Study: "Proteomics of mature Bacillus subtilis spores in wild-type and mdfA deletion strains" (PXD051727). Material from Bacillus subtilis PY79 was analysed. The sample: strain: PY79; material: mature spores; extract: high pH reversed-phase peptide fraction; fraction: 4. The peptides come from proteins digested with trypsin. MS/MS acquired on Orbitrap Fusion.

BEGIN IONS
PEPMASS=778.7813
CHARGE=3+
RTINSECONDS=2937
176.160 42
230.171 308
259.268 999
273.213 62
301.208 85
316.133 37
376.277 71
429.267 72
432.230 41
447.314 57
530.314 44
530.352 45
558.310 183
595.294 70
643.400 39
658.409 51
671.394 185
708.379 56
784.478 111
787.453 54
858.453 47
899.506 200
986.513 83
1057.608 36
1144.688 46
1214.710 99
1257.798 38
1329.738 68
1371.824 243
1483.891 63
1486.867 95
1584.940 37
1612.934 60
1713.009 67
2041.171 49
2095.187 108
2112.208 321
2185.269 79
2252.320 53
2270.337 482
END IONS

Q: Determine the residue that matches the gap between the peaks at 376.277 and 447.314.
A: It works out to 71.037, which fits alanine (A) (residue mass 71.037).

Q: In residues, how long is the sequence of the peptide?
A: A total of 14 residues.

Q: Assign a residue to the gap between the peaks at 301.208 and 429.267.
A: The gap equals 128.059 and corresponds to glutamine (Q), which has a residue mass of 128.059.

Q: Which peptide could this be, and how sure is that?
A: (+229.16)-AQELIN(+0.98)NLK(+229.16)EQM(+15.99)AK(+229.16) - almost certain, 98%

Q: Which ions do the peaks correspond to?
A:
tag ion: 230.171
a1: 273.213
b1: 301.208
y1: 376.277
b2: 429.267
y2: 447.314
a3: 530.314
y3-CH4SO: 530.352
b3: 558.310
a4: 643.400
y4-CH4SO: 658.409
b4: 671.394
b5: 784.478
y5-CH4SO: 787.453
b6: 899.506
y7-CH4SO: 1257.798
b9: 1483.891
y9-CH4SO: 1486.867
a10: 1584.940
b10: 1612.934

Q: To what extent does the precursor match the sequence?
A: The calculated m/z equals 778.7817; accordingly, the error equals -0.5 ppm.

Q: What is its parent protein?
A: Ferredoxin--NADP reductase 2 (yumC, O05268), residues 66 to 79.

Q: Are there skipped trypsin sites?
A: The missed-cleavage count is 1, with no cut after K9.